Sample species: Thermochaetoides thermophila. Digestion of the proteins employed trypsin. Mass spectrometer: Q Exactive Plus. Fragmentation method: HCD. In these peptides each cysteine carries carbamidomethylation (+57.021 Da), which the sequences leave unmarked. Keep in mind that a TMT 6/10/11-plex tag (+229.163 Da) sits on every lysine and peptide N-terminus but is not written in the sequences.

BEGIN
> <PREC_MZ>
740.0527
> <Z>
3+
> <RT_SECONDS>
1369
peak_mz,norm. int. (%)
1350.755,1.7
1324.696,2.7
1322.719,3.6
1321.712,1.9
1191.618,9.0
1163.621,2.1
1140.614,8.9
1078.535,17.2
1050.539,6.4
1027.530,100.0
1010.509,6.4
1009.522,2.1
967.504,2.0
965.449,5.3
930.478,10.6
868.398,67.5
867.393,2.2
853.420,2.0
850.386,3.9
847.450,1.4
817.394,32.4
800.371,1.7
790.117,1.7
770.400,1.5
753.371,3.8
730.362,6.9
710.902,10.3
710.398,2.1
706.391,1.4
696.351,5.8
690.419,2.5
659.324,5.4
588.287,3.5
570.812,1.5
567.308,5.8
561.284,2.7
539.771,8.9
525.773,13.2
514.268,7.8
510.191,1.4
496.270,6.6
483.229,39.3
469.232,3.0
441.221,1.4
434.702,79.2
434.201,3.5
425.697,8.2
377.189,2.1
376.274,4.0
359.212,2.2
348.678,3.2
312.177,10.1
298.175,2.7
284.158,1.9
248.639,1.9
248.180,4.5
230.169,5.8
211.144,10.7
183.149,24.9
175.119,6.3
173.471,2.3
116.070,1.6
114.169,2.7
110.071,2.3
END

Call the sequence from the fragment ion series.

Since the precursor at m/z 740.0527 has charge 3+, its neutral mass is 2217.136 Da.

y fragments, read from the C-terminus, starting with one water and one proton (19.018):
y1 175.119: +156.101 = R
y2 312.177: +137.058 = H
y3 441.221: +129.044 = E
y4 588.287: +147.066 = F
y5 659.324: +71.037 = A
y6 730.362: +71.038 = A
y7 817.394: +87.032 = S
y8 930.478: +113.084 = L/I
y9 1027.530: +97.052 = P
y10 1140.614: +113.084 = L/I
y12 1350.755: +210.141 = a gap that could be L/I + P
Remaining mass between the last y ion and MH+: 867.39 = a gap of unknown composition

In the b series, reading runs from the N-terminus and begins at a proton (1.007):
b1 359.212: +358.205 = E with the terminal +229.16
b2 496.270: +137.058 = H
b3 567.308: +71.038 = A
b4 696.351: +129.043 = E
b5 753.371: +57.020 = G
b6 868.398: +115.027 = D
b7 965.449: +97.051 = P
b8 1078.535: +113.086 = L/I
b9 1191.618: +113.083 = L/I

It matches EHAEGDPIIPISAAFEHR, which is 2217.138 Da by calculation. The masses do not tell L from I, so that choice is not read from the ladders.

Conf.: firm
Peak labels: 110.07 (immonium H), 175.12 (y1), 183.15 (internal-PI-CO), 211.14 (internal-PI), 230.17 (intact tag), 248.64 (b2^2), 284.16 (b3^2), 298.18 (internal-PIS), 312.18 (y2), 348.68 (b4^2), 359.21 (b1), 377.19 (b5^2), 425.70 (b6-H2O^2), 434.70 (b6^2), 441.22 (y3), 483.23 (b7^2), 496.27 (b2), 514.27 (y9^2), 539.77 (b8^2), 567.31 (b3), 570.81 (y10^2), 588.29 (y4), 659.32 (y5), 696.35 (b4), 730.36 (y6), 753.37 (b5), 800.37 (y7-NH3), 817.39 (y7), 850.39 (b6-H2O), 868.40 (b6), 930.48 (y8), 965.45 (b7), 1009.52 (y9-H2O), 1010.51 (y9-NH3), 1027.53 (y9), 1050.54 (a8), 1078.54 (b8), 1140.61 (y10), 1163.62 (a9), 1191.62 (b9), 1350.76 (y12)